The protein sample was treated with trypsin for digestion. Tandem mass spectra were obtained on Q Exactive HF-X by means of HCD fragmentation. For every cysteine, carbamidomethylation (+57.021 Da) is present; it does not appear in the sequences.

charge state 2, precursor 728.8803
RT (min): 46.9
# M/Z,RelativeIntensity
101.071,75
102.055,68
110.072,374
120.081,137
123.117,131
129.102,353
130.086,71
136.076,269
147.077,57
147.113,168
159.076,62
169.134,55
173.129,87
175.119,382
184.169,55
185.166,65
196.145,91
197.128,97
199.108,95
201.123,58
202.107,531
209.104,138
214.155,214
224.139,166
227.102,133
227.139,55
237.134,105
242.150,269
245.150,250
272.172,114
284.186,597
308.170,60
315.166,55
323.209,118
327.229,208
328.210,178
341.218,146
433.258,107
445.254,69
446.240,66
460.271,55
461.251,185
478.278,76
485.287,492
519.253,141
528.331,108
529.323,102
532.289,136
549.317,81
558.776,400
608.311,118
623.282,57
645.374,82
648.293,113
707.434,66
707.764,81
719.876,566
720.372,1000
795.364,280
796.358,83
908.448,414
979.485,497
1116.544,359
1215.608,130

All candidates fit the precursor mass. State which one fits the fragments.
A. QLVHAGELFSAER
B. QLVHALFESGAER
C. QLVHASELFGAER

Select B (QLVHALFESGAER). Matched b and y ions stand at 11 for A, 14 for B and 11 for C.

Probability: 0.99
Assigned peaks: 101.071: a_1 | 102.055: E immonium | 110.072: H immonium | 120.081: F immonium | 175.119: y_1 | 209.104: internal HA | 214.155: a_2 | 224.139: b_2-H2O | 237.134: internal VH | 242.150: b_2 | 308.170: internal VHA | 323.209: b_3-H2O | 341.218: b_3 | 460.271: b_4-H2O | 461.251: b_4-NH3 | 478.278: b_4 | 519.253: y_5 | 532.289: b_5-NH3 | 549.317: b_5 | 558.776: y_10++ | 608.311: y_11++ | 645.374: b_6-NH3 | 648.293: y_6 | 719.876: p-H2O++ | 720.372: p-NH3++ | 795.364: y_7 | 908.448: y_8 | 979.485: y_9 | 1116.544: y_10 | 1215.608: y_11